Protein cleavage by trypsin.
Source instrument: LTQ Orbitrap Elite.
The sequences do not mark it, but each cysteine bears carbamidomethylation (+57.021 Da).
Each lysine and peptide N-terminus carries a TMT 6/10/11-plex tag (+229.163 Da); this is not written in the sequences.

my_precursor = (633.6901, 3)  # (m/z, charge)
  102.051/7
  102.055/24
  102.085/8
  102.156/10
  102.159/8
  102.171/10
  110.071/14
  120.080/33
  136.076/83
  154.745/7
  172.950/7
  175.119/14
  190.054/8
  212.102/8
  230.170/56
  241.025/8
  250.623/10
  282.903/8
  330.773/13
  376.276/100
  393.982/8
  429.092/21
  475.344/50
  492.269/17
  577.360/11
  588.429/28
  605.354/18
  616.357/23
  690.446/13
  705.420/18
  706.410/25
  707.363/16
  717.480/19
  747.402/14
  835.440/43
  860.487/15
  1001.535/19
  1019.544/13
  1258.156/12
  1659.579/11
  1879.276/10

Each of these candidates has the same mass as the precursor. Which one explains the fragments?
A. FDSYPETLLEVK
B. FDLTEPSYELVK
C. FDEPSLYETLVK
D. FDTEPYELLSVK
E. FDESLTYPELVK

Choose B, FDLTEPSYELVK. The matched b and y ions number 4 for A, 9 for B, 4 for C, 3 for D and 5 for E.

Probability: 99%
Fragment matches: 102.055 = immonium E, 120.080 = immonium F, 136.076 = immonium Y, 230.170 = intact tag, 376.276 = y1, 475.344 = y2, 492.269 = b2, 577.360 = a3, 588.429 = y3, 605.354 = b3, 706.410 = b4, 717.480 = y4, 835.440 = b5, 1001.535 = b7-H2O, 1019.544 = b7